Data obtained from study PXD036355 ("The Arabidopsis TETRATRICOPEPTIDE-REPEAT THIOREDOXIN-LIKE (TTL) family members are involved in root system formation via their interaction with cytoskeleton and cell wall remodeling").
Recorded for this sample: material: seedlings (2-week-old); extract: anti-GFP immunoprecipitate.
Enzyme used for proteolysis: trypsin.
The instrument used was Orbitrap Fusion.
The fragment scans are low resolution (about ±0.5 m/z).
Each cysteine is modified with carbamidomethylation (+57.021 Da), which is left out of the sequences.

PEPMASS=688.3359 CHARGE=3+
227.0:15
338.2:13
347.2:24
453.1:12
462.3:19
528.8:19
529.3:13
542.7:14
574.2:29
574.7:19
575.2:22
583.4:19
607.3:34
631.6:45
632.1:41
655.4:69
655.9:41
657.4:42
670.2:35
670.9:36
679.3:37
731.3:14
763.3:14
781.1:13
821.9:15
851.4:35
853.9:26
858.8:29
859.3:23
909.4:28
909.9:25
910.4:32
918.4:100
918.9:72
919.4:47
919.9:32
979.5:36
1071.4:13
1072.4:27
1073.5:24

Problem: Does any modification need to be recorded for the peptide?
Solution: Yes, oxidation on M4.

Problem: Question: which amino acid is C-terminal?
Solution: That is lysine (K).

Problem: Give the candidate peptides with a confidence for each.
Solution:
#1 VKEM(ox)VCPSHQFLEDSIK, probability 99%

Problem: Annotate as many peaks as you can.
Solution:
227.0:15 ?
338.2:13 ?
347.2:24 y3
453.1:12 ?
462.3:19 y4
528.8:19 ?
529.3:13 ?
542.7:14 b9^2
574.2:29 y5-NH3
574.7:19 ?
575.2:22 ?
583.4:19 ?
607.3:34 b10^2
631.6:45 ?
632.1:41 ?
655.4:69 y16^3
655.9:41 ?
657.4:42 ?
670.2:35 ?
670.9:36 ?
679.3:37 ?
731.3:14 y12^2
763.3:14 b6
781.1:13 ?
821.9:15 ?
851.4:35 y7
853.9:26 y14^2
858.8:29 b14^2
859.3:23 ?
909.4:28 y15-H2O^2
909.9:25 ?
910.4:32 ?
918.4:100 y15^2
918.9:72 ?
919.4:47 ?
919.9:32 ?
979.5:36 y8
1071.4:13 ?
1072.4:27 ?
1073.5:24 ?

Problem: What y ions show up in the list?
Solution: y3, y4, y7, y8, y12, y14, y15 and y16.

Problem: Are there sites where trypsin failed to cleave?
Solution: Missed after K2; count 1.